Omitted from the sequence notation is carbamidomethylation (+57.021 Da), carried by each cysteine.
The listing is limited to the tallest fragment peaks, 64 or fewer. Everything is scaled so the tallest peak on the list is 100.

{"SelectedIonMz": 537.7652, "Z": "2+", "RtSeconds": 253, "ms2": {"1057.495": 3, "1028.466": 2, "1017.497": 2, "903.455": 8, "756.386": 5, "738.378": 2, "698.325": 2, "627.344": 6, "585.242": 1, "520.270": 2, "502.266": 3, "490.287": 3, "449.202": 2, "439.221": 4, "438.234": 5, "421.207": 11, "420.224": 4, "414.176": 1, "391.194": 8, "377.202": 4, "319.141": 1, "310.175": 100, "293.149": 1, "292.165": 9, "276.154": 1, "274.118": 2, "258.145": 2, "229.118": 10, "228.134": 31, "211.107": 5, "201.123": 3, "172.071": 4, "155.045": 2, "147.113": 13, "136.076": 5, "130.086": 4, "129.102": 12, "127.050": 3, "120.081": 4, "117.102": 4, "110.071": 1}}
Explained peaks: 147.11 -> y1, 276.15 -> y2, 377.20 -> y3, 490.29 -> y4, 627.34 -> y5, 756.39 -> y6, 903.46 -> y7, 1017.50 -> y8, 172.07 -> b2, 319.14 -> b3, 585.24 -> b5, 698.33 -> b6, 129.10 -> y1-H2O, 130.09 -> y1-NH3, 258.15 -> y2-H2O, 738.38 -> y6-H2O, 155.05 -> b2-NH3, 414.18 -> FEH internal, 110.07 -> H immonium, 120.08 -> F immonium
Sequence: GNFEHLTEK
Match probability: 0.99
Modifications: none
Formula: C47H71N13O16
Theoretical neutral mass: 1073.5142 Da
Precursor mass error: +1.6 ppm
Intensity explained: 26%
Neutral mass: 1073.516 Da
Residues whose order the peaks leave open: none

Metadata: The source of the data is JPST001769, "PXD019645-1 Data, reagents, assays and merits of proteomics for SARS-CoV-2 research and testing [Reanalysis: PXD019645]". Cleavage enzyme: trypsin. Which instrument? Orbitrap Fusion Lumos.